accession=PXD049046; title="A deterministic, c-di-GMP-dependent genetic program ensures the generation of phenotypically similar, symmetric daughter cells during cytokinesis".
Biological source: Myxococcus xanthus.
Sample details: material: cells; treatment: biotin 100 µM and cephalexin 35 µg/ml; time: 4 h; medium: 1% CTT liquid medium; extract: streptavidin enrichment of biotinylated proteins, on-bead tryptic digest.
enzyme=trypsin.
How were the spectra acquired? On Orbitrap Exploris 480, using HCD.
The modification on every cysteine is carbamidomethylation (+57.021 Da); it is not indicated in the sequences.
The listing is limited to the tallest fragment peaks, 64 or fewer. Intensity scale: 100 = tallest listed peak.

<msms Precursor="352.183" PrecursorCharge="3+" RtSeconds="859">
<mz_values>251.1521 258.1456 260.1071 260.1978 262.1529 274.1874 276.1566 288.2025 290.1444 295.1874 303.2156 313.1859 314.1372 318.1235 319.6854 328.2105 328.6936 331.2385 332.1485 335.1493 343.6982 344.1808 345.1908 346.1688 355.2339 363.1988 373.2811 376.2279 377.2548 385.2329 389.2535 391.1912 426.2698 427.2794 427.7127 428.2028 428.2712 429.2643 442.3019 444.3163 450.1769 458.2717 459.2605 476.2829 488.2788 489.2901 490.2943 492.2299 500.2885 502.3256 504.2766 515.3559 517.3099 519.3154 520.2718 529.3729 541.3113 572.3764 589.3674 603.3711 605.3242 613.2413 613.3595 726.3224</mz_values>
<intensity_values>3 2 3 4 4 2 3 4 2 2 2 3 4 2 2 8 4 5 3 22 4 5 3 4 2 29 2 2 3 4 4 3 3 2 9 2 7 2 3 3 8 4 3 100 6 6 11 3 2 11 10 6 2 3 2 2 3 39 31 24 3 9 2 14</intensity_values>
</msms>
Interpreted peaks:
- 335.15: y2
- 450.18: y3
- 613.24: y4
- 726.32: y5
- 427.71: y6(2+)
- 442.30: b4
- 318.12: y2-17
Possible identities: {"SLKLYDCR": 0.90}
Modified residues: only the fixed ones; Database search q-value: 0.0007; Order taken from the database: S1-L2, C7-R8